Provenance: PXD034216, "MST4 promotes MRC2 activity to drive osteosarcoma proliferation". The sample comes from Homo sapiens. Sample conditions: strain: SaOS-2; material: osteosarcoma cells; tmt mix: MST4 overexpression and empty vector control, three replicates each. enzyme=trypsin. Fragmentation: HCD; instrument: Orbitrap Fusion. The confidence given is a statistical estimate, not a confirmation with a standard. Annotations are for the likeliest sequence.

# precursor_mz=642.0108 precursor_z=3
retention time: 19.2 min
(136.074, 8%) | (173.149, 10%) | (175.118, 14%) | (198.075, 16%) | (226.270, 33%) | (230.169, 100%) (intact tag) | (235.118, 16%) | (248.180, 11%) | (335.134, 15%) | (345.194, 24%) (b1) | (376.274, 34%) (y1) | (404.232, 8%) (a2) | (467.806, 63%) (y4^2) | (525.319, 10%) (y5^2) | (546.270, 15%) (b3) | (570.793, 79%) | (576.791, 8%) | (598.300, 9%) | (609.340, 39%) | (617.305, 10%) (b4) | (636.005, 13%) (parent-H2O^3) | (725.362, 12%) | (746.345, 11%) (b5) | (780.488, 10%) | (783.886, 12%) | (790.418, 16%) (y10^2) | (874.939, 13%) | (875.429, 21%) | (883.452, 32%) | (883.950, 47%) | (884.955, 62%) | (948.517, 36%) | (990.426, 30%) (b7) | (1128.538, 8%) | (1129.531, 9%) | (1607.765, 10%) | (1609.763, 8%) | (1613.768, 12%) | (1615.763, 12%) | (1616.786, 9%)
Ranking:
#1 [TMT6plex]-DSNAEEDSNK[TMT6plex]K[TMT6plex] (almost certain, 99%)
PTMs: a TMT 6/10/11-plex tag on the N-terminus, a TMT 6/10/11-plex tag on K10 and a TMT 6/10/11-plex tag on K11
Chemical formula: C71[13C]12H137N18[15N]3O30
Theoretical neutral mass: 1923.0154 Da
Precursor mass error: -2.5 ppm
Intensity explained: 37%
Protein match: Nipped-B-like protein (NIPBL, Q6KC79)
Taxon: Homo sapiens
Residues the ladder does not order: S2-N3, S8-K10